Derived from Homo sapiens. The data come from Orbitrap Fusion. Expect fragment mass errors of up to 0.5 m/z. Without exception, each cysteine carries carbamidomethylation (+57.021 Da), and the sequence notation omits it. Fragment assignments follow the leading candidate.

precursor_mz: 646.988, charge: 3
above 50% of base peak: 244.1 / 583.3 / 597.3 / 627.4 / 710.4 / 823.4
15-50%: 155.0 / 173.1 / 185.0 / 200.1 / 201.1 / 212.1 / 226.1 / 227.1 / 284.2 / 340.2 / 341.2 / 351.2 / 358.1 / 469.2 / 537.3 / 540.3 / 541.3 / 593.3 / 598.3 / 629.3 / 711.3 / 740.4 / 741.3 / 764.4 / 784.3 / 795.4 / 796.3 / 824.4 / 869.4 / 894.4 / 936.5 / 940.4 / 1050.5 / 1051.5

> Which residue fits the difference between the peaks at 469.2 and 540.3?
The two peaks differ by 71.1; this matches alanine (A), residue mass 71.0.

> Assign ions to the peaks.
212.1 = y2 | 340.2 = y4 | 469.2 = y5 | 540.3 = y6 | 627.4 = y7 | 740.4 = y8 | 869.4 = y9 | 940.4 = y10 | 226.1 = b3 | 341.2 = b4 | 155.0 = b2 or y1 | 741.3 = y8 isotope

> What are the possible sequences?
* GPADSLSTAAGAAELSAEGAGK[+8.0142] [99%]

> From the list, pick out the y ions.
y2, y4, y5, y6, y7, y8, y9 and y10.